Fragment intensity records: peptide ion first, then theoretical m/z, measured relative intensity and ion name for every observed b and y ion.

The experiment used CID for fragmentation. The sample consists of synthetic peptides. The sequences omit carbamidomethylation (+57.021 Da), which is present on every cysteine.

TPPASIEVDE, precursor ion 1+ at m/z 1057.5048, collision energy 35
<peaks>
367.198:3.0 b4
454.230:4.0 b5
491.198:2.0 y4
567.314:19.0 b6
691.314:2.0 y6
696.356:32.0 b7
795.425:100.0 b8
859.404:48.0 y8
910.452:79.0 b9
956.457:17.0 y9
</peaks>

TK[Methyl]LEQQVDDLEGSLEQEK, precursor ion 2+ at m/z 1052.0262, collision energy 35
<peaks>
357.250:4.0 b3
404.214:9.0 y3
486.292:17.0 b4
533.257:9.0 y4
614.351:13.0 b5
631.791:1.0 y11^2
646.341:14.0 y5
657.333:2.0 b11^2
729.360:1.0 b13^2
733.373:10.0 y6
742.409:25.0 b6
745.354:1.0 y13^2
790.394:70.0 y7
809.384:2.0 y14^2
841.478:36.0 b7
850.423:2.0 b15^2
873.905:2.0 y15^2
914.452:2.0 b16^2
919.437:31.0 y8
930.447:1.0 y16^2
956.505:91.0 b8
978.973:11.0 b17^2
1001.502:6.0 y17^2
1032.521:100.0 y9
1071.532:82.0 b9
1147.548:84.0 y10
1184.616:25.0 b10
1262.575:47.0 y11
1313.658:74.0 b11
1361.643:33.0 y12
1370.680:11.0 b12
1457.712:13.0 b13
1489.702:10.0 y13
1570.796:18.0 b14
1617.760:11.0 y14
1699.839:38.0 b15
1746.803:12.0 y15
1827.897:10.0 b16
1859.887:16.0 y16
1956.940:6.0 b17
</peaks>

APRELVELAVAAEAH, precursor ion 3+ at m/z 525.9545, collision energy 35
<peaks>
156.077:2.0 y1
227.114:4.0 y2
299.153:8.0 y6^2
325.198:1.0 b3
333.700:1.0 b6^2
334.672:3.0 y7^2
356.156:16.0 y3
391.214:6.0 y8^2
398.222:5.0 b7^2
427.194:69.0 y4
454.764:43.0 b8^2
455.735:4.0 y9^2
490.282:100.0 b9^2
498.231:66.0 y5
539.816:74.0 b10^2
561.811:8.0 y11^2
567.325:2.0 b5
575.335:71.0 b11^2
597.299:59.0 y6
610.854:41.0 b12^2
666.393:5.0 b6
668.336:19.0 y7
675.375:7.0 b13^2
710.893:6.0 b14^2
781.420:3.0 y8
795.436:7.0 b7
908.520:4.0 b8
910.463:2.0 y9
979.557:9.0 b9
</peaks>

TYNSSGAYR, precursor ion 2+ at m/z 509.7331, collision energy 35
<peaks>
175.119:2.0 y1
265.118:33.0 b2
338.182:5.0 y2
377.678:2.0 y7^2
379.161:5.0 b3
409.219:3.0 y3
459.209:3.0 y8^2
466.241:23.0 y4
553.273:19.0 y5
640.305:21.0 y6
754.348:100.0 y7
</peaks>

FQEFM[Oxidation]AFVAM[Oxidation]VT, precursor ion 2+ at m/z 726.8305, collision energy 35
<peaks>
219.134:8.6 y2
276.134:2.2 b2
366.169:9.7 y3
405.177:3.2 b3
437.206:47.3 y4
536.275:43.0 y5
552.245:4.3 b4
683.343:18.3 y6
699.281:20.4 b5
754.380:11.8 y7
770.318:16.1 b6
901.416:7.5 y8
917.386:52.7 b7
1016.455:100.0 b8
1048.484:3.2 y9
1087.492:16.1 b9
1234.527:25.8 b10
</peaks>

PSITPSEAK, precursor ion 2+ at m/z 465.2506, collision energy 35
<peaks>
147.113:3.0 y1
185.092:33.0 b2
218.150:32.0 y2
298.176:15.0 b3
347.193:1.0 y3
399.224:23.0 b4
416.724:1.0 y8^2
434.225:3.0 y4
531.277:80.0 y5
632.325:100.0 y6
712.351:26.0 b7
745.409:95.0 y7
783.388:4.0 b8
832.441:63.0 y8
</peaks>

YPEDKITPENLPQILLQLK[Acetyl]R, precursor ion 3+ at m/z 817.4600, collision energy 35
<peaks>
261.123:2.0 b2
293.687:1.0 y4^2
317.148:1.0 b5^2
345.224:20.0 y2
350.229:1.0 y5^2
373.690:2.0 b6^2
390.166:3.0 b3
406.771:3.0 y6^2
424.213:2.0 b7^2
458.309:38.0 y3
463.313:1.0 y7^2
472.740:2.0 b8^2
505.193:7.0 b4
527.343:4.0 y8^2
537.261:4.0 b9^2
575.869:100.0 y9^2
586.367:71.0 y4
594.283:15.0 b10^2
632.411:15.0 y10^2
633.288:14.0 b5
650.825:55.0 b11^2
689.432:7.0 y11^2
699.451:90.0 y5
746.372:17.0 b6
753.954:15.0 y12^2
763.380:30.0 b13^2
802.480:73.0 y13^2
812.535:41.0 y6
847.420:41.0 b7
853.004:10.0 y14^2
876.464:47.0 b15^2
909.546:6.0 y15^2
925.619:30.0 y7
933.006:51.0 b16^2
944.472:3.0 b8
973.594:7.0 y16^2
997.036:20.0 b17^2
1031.107:5.0 y17^2
1053.678:39.0 y8
1073.515:10.0 b9
1095.628:15.0 y18^2
1138.630:42.0 b19^2
1144.155:3.0 y19^2
1150.731:80.0 y9
1187.558:8.0 b10
1263.815:3.0 y10
1300.642:69.0 b11
1377.858:2.0 y11
1525.753:2.0 b13
1638.837:2.0 b14
1751.921:2.0 b15
</peaks>

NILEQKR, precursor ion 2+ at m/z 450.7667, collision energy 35
<peaks>
175.119:4.0 y1
228.134:15.0 b2
303.214:3.0 y2
337.203:27.0 y5^2
341.218:10.0 b3
363.711:2.0 b6^2
393.745:13.0 y6^2
431.272:13.0 y3
470.261:3.0 b4
560.315:31.0 y4
673.399:100.0 y5
</peaks>